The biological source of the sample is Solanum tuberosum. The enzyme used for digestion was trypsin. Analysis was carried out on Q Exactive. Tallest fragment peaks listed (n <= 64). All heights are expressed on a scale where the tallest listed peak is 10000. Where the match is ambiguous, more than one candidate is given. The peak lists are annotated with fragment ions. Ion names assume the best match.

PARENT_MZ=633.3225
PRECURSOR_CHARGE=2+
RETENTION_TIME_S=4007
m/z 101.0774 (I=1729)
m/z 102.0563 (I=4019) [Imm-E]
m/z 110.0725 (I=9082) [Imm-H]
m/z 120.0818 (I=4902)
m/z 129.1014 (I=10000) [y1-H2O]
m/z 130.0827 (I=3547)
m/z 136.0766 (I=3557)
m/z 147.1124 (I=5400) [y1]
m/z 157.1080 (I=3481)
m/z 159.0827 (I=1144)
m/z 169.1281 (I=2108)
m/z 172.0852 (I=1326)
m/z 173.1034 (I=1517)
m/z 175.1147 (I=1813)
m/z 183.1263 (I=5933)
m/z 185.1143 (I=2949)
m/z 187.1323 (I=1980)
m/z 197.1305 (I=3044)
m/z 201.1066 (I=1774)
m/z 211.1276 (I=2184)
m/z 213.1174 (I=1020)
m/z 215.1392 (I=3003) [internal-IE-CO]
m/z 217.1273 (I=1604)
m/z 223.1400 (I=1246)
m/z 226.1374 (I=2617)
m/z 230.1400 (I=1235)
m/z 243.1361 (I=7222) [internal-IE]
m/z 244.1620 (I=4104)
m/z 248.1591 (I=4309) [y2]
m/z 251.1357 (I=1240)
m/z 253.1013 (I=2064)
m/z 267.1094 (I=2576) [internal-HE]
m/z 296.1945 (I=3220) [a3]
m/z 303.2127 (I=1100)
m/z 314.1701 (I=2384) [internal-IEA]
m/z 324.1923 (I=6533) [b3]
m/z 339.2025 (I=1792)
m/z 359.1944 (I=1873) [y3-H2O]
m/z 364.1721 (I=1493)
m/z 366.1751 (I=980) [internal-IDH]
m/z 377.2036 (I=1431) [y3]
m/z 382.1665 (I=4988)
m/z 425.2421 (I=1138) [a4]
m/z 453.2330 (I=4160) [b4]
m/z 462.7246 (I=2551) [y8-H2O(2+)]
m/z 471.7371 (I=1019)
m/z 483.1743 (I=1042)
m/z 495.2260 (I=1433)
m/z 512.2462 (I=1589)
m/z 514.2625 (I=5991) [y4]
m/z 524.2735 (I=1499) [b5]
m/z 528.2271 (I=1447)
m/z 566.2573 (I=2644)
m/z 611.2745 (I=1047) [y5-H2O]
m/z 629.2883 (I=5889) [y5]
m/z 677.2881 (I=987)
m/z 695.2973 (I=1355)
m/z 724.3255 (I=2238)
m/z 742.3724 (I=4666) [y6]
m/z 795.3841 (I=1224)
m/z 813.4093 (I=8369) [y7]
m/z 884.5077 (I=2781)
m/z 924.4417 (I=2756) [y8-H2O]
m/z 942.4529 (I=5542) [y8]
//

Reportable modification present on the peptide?
Yep: cyclisation to pyroglutamate on the N-terminus.

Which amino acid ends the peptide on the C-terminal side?
The residue is lysine (K).

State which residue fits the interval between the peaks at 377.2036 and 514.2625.
The spacing of 137.0589 matches histidine (H), whose residue mass is 137.0589.

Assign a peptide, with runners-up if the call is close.
(pyro)-QVIEAIDHETK
Match probability: 99%
Other possibilities: nothing close

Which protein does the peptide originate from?
Major latex (LOC102582960, M1AFT2), residues 71 to 81.

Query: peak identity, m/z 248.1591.
Ion y2 is the peak at m/z 248.1591: the last 2 residues (TK), charge 1+.

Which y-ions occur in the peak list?
y1, y2, y3, y4, y5, y6, y7 and y8.